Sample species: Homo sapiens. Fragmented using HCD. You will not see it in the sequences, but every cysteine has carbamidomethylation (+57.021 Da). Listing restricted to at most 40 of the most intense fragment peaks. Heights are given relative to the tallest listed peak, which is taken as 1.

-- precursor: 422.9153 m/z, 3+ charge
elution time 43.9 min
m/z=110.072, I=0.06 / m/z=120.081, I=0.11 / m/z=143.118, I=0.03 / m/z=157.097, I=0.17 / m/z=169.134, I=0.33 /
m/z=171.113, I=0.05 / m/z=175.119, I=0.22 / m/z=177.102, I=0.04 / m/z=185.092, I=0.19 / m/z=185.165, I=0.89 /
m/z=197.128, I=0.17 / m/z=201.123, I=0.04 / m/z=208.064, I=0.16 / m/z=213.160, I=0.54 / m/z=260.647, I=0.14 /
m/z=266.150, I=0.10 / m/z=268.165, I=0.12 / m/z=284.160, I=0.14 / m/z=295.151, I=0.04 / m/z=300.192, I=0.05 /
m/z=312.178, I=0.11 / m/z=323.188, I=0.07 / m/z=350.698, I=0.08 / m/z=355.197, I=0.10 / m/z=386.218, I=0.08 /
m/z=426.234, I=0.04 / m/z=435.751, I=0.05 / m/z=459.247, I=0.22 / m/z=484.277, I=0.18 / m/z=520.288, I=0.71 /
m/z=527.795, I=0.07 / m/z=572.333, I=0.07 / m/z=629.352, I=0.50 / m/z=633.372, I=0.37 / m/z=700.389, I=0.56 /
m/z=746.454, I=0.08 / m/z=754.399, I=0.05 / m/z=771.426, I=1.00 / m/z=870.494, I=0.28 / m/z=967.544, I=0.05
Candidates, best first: {"VLSPVAAGLFHR": "secure"}
Theoretical neutral mass: 1265.7244 Da
Bond coverage: 10 of 11
Source protein: Carboxylesterase 3 (CES3, Q6UWW8)
Location: 239-250
Species: Homo sapiens
Precursor neutral mass: 1265.724 Da
Order taken from the database: V1-L2
Peak assignments: 110.072 [immonium H]; 120.081 [immonium F]; 143.118 [int(VA-CO)]; 157.097 [int(SP-CO)]; 169.134 [int(PV-CO)]; 171.113 [int(VA)]; 175.119 [y1]; 185.092 [int(SP)]; 185.165 [a2]; 197.128 [int(PV)]; 201.123 [int(LS)]; 213.160 [b2]; 266.150 [int(SPV-H2O)]; 268.165 [int(PVA)]; 284.160 [int(SPV)]; 295.151 [y2-NH3]; 300.192 [b3]; 312.178 [y2]; 323.188 [y9+++]; 350.698 [y6++]; 355.197 [int(SPVA)]; 386.218 [y7++]; 435.751 [y8++]; 459.247 [y3]; 484.277 [y9++]; 527.795 [y10++]; 572.333 [y4]; 629.352 [y5]; 700.389 [y6]; 754.399 [y7-NH3]; 771.426 [y7]; 870.494 [y8]; 967.544 [y9]